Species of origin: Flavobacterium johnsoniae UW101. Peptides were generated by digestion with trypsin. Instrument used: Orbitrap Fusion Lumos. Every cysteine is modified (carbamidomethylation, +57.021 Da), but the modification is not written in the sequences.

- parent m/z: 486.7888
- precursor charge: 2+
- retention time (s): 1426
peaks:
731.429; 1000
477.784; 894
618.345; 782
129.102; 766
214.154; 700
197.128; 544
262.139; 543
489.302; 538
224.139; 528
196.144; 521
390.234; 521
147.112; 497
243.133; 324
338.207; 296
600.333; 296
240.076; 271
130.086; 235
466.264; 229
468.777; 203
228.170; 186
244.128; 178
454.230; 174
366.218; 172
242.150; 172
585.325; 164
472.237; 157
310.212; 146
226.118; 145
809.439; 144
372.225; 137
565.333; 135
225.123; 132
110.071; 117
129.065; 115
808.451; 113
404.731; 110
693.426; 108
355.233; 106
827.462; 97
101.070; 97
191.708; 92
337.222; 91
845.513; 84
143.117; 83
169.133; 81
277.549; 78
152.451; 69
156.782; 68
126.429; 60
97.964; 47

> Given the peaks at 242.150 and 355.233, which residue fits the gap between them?
The residue mass of leucine or isoleucine (L/I) is 113.084, which matches the gap of 113.083.

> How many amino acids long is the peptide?
Its length is 8 residues.

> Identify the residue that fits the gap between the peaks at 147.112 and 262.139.
The residue mass of aspartate (D) is 115.027, which matches the gap of 115.027.

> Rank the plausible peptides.
QLIEVKDK
Assignment confidence: firm, 99%
Alternative assignments: none close

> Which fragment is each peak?
m/z 101.070: a1
m/z 129.102: y1-H2O
m/z 130.086: y1-NH3
m/z 147.112: y1
m/z 214.154: a2
m/z 224.139: b2-H2O
m/z 225.123: b2-NH3
m/z 228.170: internal VK
m/z 242.150: b2
m/z 243.133: internal IE
m/z 244.128: y2-H2O
m/z 262.139: y2
m/z 337.222: b3-H2O
m/z 338.207: b3-NH3
m/z 355.233: b3
m/z 366.218: y6 2+
m/z 372.225: y3-H2O
m/z 390.234: y3
m/z 404.731: b7-H2O 2+
m/z 466.264: b4-H2O
m/z 472.237: internal EVKD
m/z 477.784: p-H2O 2+
m/z 489.302: y4
m/z 565.333: b5-H2O
m/z 600.333: y5-H2O
m/z 618.345: y5
m/z 693.426: b6-H2O
m/z 731.429: y6
m/z 808.451: b7-H2O
m/z 809.439: b7-NH3